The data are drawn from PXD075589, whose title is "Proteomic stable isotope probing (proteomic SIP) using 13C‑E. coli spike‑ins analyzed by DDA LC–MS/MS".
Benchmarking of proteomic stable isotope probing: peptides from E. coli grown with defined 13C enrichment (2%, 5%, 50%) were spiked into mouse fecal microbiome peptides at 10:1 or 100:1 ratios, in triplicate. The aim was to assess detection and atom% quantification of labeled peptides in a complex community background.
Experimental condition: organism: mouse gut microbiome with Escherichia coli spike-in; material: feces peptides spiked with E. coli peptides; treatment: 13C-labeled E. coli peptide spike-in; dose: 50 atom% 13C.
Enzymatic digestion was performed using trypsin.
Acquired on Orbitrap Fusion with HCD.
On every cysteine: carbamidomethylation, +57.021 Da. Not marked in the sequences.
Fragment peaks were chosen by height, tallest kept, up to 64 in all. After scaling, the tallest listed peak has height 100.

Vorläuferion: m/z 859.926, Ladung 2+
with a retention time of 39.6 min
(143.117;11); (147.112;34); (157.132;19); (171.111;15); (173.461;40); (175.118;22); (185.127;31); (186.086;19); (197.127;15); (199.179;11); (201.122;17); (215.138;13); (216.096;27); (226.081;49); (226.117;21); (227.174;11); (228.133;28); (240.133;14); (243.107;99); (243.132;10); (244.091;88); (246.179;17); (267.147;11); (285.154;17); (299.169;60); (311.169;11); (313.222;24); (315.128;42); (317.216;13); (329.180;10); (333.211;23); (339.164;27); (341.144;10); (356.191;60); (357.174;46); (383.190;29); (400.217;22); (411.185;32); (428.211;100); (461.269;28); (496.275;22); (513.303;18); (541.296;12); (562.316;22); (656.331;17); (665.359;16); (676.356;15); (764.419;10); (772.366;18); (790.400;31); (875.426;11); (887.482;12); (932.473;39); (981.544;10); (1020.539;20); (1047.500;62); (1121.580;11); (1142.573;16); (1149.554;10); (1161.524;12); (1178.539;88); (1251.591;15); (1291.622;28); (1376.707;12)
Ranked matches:
1. LANEIMDAANNTGASVK: very high, 99%
Cleavages seen: 13 of 16
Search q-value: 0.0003
Observed mass: 1717.837 Da
Order taken from the database: L1-A2, G13-A14
Fragment assignments:
147.112 y1+
246.179 y2+
333.211 y3+
461.269 y5+
562.316 y6+
676.356 y7+
790.400 y8+
932.473 y10+
1047.500 y11+
1178.539 y12+
1291.622 y13+
185.127 b2+
299.169 b3+
428.211 b4+
541.296 b5+
411.185 b4-NH3+
157.132 a2+
400.217 a4+
513.303 a5+
216.096 int GAS
315.128 int ANE
339.164 int NEI-H2O
357.174 int NEI